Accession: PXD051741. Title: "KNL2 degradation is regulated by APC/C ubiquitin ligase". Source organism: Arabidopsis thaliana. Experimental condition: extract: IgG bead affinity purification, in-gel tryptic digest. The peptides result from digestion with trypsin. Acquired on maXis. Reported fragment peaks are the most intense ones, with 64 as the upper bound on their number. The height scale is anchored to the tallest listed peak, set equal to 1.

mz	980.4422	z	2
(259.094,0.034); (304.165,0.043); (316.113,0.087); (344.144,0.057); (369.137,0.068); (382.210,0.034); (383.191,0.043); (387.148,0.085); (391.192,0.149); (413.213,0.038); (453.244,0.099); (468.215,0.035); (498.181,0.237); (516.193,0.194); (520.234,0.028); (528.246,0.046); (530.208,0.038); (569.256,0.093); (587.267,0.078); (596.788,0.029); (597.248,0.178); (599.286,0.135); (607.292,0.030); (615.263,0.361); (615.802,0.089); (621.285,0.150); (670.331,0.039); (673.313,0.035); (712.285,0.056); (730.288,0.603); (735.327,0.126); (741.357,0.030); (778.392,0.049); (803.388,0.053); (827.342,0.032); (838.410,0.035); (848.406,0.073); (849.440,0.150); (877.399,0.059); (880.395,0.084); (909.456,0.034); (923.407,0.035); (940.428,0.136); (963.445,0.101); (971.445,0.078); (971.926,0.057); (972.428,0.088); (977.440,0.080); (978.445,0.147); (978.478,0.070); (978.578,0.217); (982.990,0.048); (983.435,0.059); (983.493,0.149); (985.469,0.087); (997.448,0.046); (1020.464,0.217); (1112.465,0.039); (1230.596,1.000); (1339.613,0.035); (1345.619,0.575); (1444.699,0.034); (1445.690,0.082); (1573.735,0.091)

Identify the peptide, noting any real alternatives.
EAGEEVDPLGDLNTESER
ID confidence: 0.99
Not ruled out: none

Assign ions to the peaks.
304.165 y2; 391.192 y3; 520.234 y4; 621.285 y5; 735.327 y6; 848.406 y7; 963.445 y8; 1020.464 y9; 1230.596 y11; 615.802 y11(2+); 1345.619 y12; 673.313 y12(2+); 1444.699 y13; 1573.735 y14; 880.395 y16(2+); 387.148 b4; 516.193 b5; 615.263 b6; 730.288 b7; 827.342 b8; 940.428 b9; 997.448 b10; 1112.465 b11; 1339.613 b13; 607.292 y11-NH3(2+); 369.137 b4-H2O; 498.181 b5-H2O; 597.248 b6-H2O; 712.285 b7-H2O; 587.267 a6; 971.445 p-H2O(2+); 971.926 p-NH3(2+); 259.094 int. EE; 316.113 int. GEE; 344.144 int. EVD; 383.191 int. DPLG; 972.428 p-NH3(2+) iso1

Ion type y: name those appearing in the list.
y2, y3, y4, y5, y6, y7, y8, y9, y11, y12, y13, y14 and y16.

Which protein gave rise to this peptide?
Aspartate--tRNA ligase 1, cytoplasmic (At4g26870, Q8H104), residues 388 to 405 (shared; other genes: 3).